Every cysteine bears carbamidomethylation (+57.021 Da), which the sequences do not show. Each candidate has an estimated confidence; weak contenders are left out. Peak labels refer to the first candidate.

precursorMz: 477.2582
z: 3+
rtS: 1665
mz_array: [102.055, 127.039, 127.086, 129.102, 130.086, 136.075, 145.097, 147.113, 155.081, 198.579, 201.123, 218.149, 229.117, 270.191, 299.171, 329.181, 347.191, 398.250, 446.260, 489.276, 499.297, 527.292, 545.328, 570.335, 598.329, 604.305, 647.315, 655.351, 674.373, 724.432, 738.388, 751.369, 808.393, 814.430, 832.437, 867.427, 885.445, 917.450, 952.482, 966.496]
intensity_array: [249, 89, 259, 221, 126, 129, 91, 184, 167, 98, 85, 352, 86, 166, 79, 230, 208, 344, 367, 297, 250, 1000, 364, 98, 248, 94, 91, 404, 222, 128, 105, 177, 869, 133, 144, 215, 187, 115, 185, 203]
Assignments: 147.113 (y1 +K); 218.149 (y2 +A); 347.191 (y3 +E); 446.260 (y4 +V); 545.328 (y5 +V); 674.373 (y6 +E); 832.437 (y8 +GT); 270.191 (b2 +RI); 398.250 (b3 +Q); 527.292 (b4 +E); 598.329 (b5 +A); 655.351 (b6 +G); 885.445 (b8 +TE); 129.102 (y1-H2O); 130.086 (y1-NH3); 201.123 (y2-NH3); 329.181 (y3-H2O); 814.430 (y8-H2O); 127.086 (b2-NH3(2+)); 738.388 (b7-H2O); 867.427 (b8-H2O); 966.496 (b9-H2O); 499.297 (a4); 570.335 (a5); 229.117 (internal EV); 102.055 (imm(E))
Best candidate: RIQEAGTEVVEAK
How sure: very high
Matched intensity: 71%; Protein: Malate dehydrogenase (G4VBJ0); Observed mass: 1428.753 Da; Residues whose order the peaks leave open: R1-I2

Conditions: Sample from Schistosoma mansoni. The sample: material: esophageal fragment of adult worm; time: adult, 45 days after mouse infection. The peptides result from digestion with trypsin. What were the spectra measured on? Q Exactive HF.